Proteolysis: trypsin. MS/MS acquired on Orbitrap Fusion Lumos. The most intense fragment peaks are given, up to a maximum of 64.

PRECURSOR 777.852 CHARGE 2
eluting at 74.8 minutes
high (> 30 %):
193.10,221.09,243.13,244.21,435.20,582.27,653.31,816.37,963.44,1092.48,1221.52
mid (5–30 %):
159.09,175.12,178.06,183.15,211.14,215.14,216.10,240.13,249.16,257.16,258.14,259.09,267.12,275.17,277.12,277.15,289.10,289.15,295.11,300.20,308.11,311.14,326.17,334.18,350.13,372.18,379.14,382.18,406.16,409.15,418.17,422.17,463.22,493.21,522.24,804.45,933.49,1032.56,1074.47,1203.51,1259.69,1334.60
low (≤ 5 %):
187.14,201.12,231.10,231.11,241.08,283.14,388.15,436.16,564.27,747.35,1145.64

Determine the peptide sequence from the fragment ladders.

Converting the precursor at m/z 777.852 (2+) to neutral mass gives 1553.689 Da.

Starting from water plus a proton (19.018), the y series reads from the C-terminus:
y2 275.17: +256.15 = possibly K + Q
y3 435.20: +160.03 = C(+57.02)
y4 582.27: +147.07 = F
y5 653.31: +71.04 = A
y6 816.37: +163.06 = Y
y7 963.44: +147.07 = F
y8 1092.48: +129.04 = E
y9 1221.52: +129.04 = E
y10 1334.60: +113.08 = L/I
Beyond the last y ion, up to the whole peptide (MH+): 220.10 = possibly G + Y

Reading the b ions from the N-terminus, with a proton (1.007) as the start:
b2 221.09: +220.08 = possibly G + Y
b3 334.18: +113.09 = L/I
b4 463.22: +129.04 = E

Result: <gap 220.08>LEEFYAFC(+57.02)<gap 256.15>, incomplete where a mass is shown. L is written for L/I.

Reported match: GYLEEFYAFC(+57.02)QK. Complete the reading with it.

- GY: calculated 220.085, observed 220.08
- QK: calculated 256.154, observed 256.15
Whole peptide: calculated 1553.686 Da, measured 1553.689.

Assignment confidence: 0.99
Interpreted peaks: 193.10 (a2), 215.14 (internal-LE-CO), 221.09 (b2), 231.10 (internal-EE-CO), 241.08 (internal-EE-H2O), 243.13 (internal-LE), 249.16 (internal-YL-CO), 257.16 (y2-H2O), 258.14 (y2-NH3), 259.09 (internal-EE), 275.17 (y2), 277.12 (internal-EF), 277.15 (internal-YL), 283.14 (internal-FY-CO), 289.10 (internal-C(+57.02)Q), 308.11 (internal-FC(+57.02)), 311.14 (internal-FY), 334.18 (b3), 372.18 (internal-LEE), 379.14 (internal-AFC(+57.02)), 382.18 (internal-FYA), 388.15 (internal-EEF-H2O), 406.16 (internal-EEF), 418.17 (y3-NH3), 435.20 (y3), 436.16 (internal-FC(+57.02)Q), 463.22 (b4), 582.27 (y4), 653.31 (y5), 816.37 (y6), 963.44 (y7), 1074.47 (y8-H2O), 1092.48 (y8), 1203.51 (y9-H2O), 1221.52 (y9), 1334.60 (y10)
Further peaks fit a co-eluting peptide: M(+15.99)FNIVESSVGDVLK/2 at m/z 777.40, with 295.11 (b2), 409.15 (b3), 522.24 (b4), 804.45 (y8), 933.49 (y9), 1032.56 (y10), 1145.64 (y11), 1259.69 (y12)